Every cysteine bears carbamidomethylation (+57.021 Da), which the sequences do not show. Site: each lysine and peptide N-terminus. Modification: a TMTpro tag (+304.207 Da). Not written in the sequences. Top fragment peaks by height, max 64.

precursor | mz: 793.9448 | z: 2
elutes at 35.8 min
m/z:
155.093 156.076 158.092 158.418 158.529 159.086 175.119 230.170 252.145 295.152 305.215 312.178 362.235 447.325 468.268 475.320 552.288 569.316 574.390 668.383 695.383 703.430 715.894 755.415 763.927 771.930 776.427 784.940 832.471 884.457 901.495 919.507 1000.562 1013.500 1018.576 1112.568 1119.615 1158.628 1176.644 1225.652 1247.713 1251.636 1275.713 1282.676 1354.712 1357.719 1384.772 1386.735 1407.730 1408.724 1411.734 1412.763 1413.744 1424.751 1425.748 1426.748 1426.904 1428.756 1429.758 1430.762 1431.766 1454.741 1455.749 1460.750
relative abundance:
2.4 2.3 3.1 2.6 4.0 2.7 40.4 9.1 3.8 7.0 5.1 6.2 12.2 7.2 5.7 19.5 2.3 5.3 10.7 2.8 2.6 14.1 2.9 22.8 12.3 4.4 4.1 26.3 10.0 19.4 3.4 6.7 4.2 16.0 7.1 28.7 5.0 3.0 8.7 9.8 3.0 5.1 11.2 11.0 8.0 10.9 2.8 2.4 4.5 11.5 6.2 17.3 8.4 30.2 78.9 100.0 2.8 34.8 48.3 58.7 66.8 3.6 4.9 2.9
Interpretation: GIVEESVTGVHR
Estimated confidence: 99%
Also possible: none in contention
PTMs: only the fixed ones
Molecular formula: C62[13C]7H116N18[15N]2O22
Explained intensity: 39%
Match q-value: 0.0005
Precursor neutral mass: 1585.875 Da
Peaks accounted for: 175.119 = y1, 1112.568 = y10, 784.940 = prec-H2O++, 755.415 = y7, 475.320 = b2, 884.457 = y8, 1412.763 = b11, 1013.500 = y9, 703.430 = b4, 362.235 = b1, 1275.713 = b10, 574.390 = b3, 832.471 = b5, 1225.652 = y11, 1176.644 = b9, 447.325 = a2, 1018.576 = b7, 295.152 = y2-NH3, 919.507 = b6, 312.178 = y2, 468.268 = y4, 569.316 = y5, 305.215 = cleaved tag, 1119.615 = b8, 1000.562 = b7-H2O, 901.495 = b6-H2O, 158.092 = y1-NH3, 1158.628 = b9-H2O, 1247.713 = a10, 1384.772 = a11, 668.383 = y6, 552.288 = y5-NH3

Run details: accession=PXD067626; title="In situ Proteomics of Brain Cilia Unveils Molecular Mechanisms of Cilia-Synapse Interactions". This sample is of Mus musculus origin. Recorded for this sample: extract: streptavidin-enriched biotinylated proteins; fraction: fraction 4. Protease: trypsin. The spectra were recorded with HCD fragmentation.